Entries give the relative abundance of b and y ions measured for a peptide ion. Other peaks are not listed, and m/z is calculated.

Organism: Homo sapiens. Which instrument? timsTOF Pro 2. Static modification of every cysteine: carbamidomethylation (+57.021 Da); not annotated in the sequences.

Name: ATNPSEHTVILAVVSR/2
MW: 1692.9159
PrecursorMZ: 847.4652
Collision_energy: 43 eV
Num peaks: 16
361.22 999 y3
460.29 466 y4
471.22 274 b5
531.32 365 y5
600.26 485 b6
644.41 418 y6
737.32 394 b7
757.49 447 y7
838.37 159 b8
856.56 274 y8
937.44 365 b9
957.61 836 y9
1050.52 115 b10
1094.67 394 y10
1223.71 365 y11
1407.80 259 y13

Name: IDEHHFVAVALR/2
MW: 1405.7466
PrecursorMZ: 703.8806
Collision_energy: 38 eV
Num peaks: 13
288.20 335 y2
358.16 688 b3
359.24 238 y3
495.22 768 b4
529.35 471 y5
628.41 999 y6
632.28 548 b5
775.48 859 y7
779.35 189 b6
878.42 496 b7
912.54 587 y8
949.45 63 b8
1119.56 318 b10

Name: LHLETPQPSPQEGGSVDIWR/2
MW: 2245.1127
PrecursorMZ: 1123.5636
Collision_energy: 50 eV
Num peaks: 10
361.20 533 y2
474.28 999 y3
493.28 618 b4
589.31 286 y4
594.32 629 b5
819.44 438 b7
1243.61 354 y11
1357.67 427 b12
1427.69 561 y13
1652.80 292 y15